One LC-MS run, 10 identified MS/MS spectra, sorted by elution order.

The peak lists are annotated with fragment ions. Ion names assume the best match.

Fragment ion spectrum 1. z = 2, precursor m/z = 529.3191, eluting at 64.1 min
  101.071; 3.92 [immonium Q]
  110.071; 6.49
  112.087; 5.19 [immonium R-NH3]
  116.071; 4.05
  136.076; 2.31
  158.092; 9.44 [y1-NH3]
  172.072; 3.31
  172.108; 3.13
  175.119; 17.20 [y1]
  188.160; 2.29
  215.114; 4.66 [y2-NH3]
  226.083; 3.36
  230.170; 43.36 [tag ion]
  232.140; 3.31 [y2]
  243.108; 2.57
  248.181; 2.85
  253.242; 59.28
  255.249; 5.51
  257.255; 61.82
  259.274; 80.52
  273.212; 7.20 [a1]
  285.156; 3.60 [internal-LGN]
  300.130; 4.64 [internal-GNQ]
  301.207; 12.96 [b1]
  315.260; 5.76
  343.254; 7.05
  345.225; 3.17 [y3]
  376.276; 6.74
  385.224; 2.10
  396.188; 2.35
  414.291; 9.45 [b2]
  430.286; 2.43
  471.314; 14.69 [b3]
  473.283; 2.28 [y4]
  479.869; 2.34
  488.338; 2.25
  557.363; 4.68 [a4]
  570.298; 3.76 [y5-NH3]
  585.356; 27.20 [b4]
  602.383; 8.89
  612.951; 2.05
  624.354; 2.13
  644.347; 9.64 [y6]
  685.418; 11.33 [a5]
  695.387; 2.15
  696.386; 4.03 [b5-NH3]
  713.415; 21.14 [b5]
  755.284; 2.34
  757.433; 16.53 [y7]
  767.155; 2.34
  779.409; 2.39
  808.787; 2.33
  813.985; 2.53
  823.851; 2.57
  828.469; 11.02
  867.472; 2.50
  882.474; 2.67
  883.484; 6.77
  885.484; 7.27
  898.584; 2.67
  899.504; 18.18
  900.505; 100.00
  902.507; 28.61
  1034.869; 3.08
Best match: (+229.16)-ALGNQLGR, probability 99%
Error: -0.6 ppm | Matched intensity: 34%

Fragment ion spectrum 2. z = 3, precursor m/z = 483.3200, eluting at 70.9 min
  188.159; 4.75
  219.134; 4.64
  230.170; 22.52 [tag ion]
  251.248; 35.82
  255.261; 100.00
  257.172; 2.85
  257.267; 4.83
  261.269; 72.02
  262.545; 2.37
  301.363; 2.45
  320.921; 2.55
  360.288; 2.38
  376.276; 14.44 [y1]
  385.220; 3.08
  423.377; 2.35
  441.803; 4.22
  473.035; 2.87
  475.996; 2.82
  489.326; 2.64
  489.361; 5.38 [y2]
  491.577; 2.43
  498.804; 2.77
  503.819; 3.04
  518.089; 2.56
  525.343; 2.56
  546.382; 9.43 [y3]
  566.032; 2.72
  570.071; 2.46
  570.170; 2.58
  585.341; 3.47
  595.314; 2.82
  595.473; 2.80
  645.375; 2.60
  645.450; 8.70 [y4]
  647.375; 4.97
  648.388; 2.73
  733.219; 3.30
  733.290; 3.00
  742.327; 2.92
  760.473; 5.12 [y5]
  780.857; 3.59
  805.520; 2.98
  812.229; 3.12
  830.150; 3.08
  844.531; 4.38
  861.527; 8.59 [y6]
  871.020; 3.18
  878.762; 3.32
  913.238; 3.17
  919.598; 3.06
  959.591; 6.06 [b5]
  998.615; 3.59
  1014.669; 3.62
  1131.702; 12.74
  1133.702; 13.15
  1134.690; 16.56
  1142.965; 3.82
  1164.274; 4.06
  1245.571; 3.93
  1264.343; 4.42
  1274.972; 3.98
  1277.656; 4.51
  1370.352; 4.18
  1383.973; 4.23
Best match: (+229.16)-K(+229.16)TDVGIK(+229.16), probability 90%
Error: +0.2 ppm | Matched intensity: 16%

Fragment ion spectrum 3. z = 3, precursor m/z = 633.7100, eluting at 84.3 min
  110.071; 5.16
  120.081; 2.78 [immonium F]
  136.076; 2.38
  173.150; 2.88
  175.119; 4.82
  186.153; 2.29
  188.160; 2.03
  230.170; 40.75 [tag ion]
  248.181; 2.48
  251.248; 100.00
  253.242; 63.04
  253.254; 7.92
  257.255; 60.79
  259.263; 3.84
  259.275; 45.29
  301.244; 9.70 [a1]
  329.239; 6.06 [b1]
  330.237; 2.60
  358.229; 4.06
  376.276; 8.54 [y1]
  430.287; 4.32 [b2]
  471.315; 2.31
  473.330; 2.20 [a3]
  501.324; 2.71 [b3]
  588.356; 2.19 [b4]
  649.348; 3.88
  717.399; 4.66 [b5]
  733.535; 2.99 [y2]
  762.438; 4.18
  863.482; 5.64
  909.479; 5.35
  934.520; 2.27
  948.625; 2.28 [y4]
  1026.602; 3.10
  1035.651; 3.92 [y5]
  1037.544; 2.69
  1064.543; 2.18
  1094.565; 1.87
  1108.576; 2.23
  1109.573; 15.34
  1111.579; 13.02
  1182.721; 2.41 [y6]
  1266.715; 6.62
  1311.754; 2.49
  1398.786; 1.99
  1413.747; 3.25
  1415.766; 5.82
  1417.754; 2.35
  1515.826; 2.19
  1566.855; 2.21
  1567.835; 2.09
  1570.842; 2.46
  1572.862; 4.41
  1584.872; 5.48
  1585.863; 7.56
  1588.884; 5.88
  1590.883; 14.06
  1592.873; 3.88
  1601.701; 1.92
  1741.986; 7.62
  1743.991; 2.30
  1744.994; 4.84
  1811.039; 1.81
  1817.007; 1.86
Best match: (+229.16)-VTASEFSNTK(+229.16)K(+229.16), probability 90%
Error: +0.0 ppm | Matched intensity: 17%

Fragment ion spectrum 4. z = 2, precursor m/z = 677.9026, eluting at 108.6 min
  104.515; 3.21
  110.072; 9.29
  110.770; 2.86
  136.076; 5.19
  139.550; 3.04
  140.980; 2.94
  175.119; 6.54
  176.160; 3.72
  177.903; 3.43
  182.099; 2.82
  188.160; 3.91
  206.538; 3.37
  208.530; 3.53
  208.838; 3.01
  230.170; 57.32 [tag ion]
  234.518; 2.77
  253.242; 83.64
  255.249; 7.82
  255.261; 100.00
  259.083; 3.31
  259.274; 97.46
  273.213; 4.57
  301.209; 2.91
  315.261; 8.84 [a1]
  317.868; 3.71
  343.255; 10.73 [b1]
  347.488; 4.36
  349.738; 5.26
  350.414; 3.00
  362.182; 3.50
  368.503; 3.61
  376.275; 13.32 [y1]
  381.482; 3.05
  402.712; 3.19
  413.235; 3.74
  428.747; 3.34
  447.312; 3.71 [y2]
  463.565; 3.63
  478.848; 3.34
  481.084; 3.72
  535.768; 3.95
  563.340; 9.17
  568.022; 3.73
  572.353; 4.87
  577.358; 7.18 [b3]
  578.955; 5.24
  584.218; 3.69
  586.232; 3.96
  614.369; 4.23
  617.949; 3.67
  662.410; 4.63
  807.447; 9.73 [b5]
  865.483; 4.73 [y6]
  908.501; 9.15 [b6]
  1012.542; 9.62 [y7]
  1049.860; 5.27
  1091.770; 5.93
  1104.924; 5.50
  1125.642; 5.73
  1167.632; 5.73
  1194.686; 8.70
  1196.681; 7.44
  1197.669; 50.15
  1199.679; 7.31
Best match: (+229.16)-LFSTETAK(+229.16), probability 90%
Error: -0.2 ppm | Matched intensity: 19%

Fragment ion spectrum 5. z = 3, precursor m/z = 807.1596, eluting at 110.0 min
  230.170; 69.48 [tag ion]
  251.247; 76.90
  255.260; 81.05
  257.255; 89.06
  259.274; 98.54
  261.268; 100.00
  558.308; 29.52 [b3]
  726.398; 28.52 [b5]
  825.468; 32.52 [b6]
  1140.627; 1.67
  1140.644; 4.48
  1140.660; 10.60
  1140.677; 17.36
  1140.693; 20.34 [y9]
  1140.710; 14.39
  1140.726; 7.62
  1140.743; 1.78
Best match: (+229.16)-AQEPAVPK(+229.16)PGQLAAVQK(+229.16), probability 90%
Error: +0.1 ppm | Matched intensity: 26%

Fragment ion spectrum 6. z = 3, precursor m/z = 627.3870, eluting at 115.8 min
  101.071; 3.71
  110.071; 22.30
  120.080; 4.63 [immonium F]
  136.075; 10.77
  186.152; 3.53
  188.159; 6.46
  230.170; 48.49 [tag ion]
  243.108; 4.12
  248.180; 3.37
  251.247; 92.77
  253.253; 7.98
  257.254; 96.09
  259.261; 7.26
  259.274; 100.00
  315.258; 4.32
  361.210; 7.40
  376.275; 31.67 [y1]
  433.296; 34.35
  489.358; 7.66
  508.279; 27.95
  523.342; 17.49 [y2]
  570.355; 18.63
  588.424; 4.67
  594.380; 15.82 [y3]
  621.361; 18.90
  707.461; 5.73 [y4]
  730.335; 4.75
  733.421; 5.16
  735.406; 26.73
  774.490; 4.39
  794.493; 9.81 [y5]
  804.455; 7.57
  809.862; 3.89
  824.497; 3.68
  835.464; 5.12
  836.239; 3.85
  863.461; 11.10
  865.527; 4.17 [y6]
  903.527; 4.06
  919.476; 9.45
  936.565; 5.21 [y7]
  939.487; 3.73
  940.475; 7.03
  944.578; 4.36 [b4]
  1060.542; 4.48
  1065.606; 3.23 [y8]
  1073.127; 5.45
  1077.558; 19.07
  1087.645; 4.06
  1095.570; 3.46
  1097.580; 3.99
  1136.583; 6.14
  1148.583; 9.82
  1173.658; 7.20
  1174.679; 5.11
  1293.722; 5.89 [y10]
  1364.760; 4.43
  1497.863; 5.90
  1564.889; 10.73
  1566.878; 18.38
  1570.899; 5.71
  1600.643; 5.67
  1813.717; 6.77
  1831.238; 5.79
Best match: (+229.16)-K(+229.16)EVEAASLAFK(+229.16), probability 90%
Error: +0.2 ppm | Matched intensity: 18%
Apparently also in the isolation window: (+229.16)-MFINQVDAYHGK(+229.16) (3+, m/z 627.67): y2 433.30, b2 508.28, y3 570.36, b3 621.36, y4 733.42, b4 735.41, y5 804.46, b5 863.46, y6 919.48, b7 1077.56

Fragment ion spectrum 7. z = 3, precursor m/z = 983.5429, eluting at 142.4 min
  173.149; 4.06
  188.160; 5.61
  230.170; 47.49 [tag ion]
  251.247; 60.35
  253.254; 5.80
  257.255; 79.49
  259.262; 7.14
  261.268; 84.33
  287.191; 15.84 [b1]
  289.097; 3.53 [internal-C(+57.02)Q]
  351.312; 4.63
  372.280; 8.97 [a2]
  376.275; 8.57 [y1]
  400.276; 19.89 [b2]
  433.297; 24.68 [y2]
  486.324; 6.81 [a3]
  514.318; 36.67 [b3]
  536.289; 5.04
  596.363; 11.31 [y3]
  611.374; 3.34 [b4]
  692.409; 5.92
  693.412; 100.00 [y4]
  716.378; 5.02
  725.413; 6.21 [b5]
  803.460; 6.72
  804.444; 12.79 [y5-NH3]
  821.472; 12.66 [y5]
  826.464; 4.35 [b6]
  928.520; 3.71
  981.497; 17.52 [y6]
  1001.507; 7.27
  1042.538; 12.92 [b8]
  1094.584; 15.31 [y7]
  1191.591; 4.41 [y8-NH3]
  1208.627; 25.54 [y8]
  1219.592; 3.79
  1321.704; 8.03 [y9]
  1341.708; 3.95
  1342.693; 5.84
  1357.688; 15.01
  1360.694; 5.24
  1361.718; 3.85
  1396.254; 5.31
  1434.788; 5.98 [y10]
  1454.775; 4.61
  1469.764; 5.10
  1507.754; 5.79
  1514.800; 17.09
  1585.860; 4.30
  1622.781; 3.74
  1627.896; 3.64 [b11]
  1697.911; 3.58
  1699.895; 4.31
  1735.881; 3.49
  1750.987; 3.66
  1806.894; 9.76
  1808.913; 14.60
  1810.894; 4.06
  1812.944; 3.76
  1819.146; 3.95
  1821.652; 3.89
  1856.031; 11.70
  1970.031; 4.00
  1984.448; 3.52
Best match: (+229.16)-GLNPNTTDK(+229.16)DLINLC(+57.02)QPYGK(+229.16), probability 99%
Error: +0.8 ppm | Matched intensity: 48%

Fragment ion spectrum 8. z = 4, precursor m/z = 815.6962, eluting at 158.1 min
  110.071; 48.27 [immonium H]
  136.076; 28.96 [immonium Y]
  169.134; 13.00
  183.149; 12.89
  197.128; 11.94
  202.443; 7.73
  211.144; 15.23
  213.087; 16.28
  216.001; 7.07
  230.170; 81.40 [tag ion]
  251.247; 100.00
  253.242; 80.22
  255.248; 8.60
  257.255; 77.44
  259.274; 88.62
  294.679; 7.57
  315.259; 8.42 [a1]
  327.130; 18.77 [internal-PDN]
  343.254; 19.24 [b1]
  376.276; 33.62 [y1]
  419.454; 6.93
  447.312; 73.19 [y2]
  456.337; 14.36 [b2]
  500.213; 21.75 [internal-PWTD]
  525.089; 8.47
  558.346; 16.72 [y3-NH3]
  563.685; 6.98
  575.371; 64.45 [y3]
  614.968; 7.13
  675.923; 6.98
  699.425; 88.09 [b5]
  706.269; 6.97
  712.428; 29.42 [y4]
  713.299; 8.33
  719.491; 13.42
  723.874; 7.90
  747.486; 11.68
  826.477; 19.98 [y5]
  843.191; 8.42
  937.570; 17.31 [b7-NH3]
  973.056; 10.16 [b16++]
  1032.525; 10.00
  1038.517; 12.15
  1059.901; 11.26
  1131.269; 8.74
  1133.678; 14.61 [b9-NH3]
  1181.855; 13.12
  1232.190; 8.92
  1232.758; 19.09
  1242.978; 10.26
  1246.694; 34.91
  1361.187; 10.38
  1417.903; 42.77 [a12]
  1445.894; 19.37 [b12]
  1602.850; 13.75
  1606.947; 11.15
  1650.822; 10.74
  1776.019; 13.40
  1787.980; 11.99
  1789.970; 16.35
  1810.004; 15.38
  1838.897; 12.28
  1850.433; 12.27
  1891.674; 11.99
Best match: (+229.16)-LLGADVRPVPVVPWTDPDNYNHQAK(+229.16), probability 90%
Error: +0.1 ppm | Matched intensity: 45%

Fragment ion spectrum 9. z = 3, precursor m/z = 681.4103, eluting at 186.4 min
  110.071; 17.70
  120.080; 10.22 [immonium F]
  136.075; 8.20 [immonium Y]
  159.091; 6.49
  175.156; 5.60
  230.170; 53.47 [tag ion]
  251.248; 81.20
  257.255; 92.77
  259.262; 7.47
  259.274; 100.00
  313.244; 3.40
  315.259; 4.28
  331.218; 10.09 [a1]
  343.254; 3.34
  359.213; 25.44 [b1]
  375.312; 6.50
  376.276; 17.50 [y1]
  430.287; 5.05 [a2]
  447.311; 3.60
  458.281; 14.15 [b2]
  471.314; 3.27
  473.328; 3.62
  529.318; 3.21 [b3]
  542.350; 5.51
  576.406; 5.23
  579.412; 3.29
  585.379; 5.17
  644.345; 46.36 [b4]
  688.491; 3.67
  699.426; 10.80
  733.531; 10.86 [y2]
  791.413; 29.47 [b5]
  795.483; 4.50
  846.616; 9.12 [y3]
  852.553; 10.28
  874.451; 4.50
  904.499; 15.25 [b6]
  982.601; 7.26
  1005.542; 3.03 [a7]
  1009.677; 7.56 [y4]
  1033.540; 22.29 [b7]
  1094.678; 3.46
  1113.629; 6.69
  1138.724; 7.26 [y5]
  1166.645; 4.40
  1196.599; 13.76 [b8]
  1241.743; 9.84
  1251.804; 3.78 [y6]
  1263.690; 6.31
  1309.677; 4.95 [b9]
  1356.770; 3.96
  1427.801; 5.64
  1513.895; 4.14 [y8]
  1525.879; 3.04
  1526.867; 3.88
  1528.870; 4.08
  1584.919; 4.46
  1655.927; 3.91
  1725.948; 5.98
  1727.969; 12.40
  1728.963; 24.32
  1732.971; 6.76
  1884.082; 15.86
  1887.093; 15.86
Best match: (+229.16)-EVADFLEYLK(+229.16)K(+229.16), probability 99%
Error: +1.1 ppm | Matched intensity: 38%

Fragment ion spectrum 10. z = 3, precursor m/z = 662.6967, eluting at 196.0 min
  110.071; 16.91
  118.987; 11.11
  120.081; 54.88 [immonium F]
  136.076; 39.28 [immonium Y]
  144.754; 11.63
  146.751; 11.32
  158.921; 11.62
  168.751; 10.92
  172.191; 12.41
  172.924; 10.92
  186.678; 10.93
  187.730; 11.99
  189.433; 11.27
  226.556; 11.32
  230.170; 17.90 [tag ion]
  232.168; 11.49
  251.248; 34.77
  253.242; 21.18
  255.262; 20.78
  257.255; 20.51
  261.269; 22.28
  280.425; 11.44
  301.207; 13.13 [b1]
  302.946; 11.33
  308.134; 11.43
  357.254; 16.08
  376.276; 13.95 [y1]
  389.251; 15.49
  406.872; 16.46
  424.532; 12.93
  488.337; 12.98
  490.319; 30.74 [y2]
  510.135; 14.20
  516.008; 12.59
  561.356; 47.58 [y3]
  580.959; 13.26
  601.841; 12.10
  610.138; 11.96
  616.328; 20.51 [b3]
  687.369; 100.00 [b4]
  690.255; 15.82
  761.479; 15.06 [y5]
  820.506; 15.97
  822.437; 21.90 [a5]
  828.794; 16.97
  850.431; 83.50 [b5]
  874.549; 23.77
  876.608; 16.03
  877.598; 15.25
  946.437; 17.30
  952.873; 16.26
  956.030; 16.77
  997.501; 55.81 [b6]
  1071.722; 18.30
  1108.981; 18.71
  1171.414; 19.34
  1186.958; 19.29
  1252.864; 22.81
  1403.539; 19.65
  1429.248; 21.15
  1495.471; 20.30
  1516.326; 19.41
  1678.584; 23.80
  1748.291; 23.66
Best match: (+229.16)-AWEAYFVETVANK(+229.16), probability 99%
Error: +0.9 ppm | Matched intensity: 38%

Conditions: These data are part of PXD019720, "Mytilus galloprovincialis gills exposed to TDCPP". Taxon: Mytilus galloprovincialis. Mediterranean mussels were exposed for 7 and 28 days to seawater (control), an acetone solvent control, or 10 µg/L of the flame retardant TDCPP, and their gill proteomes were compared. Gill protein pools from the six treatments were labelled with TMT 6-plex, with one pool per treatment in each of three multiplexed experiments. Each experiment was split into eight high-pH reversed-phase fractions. The sample: run type: fraction series; material: gills; mixed conditions: control, solvent control (acetone) and TDCPP 10 µg/L at 7 and 28 days; extract: high pH reversed-phase peptide fraction; fraction: fraction 6. The protease used was trypsin. Measurements were performed with LTQ Orbitrap Elite as the instrument.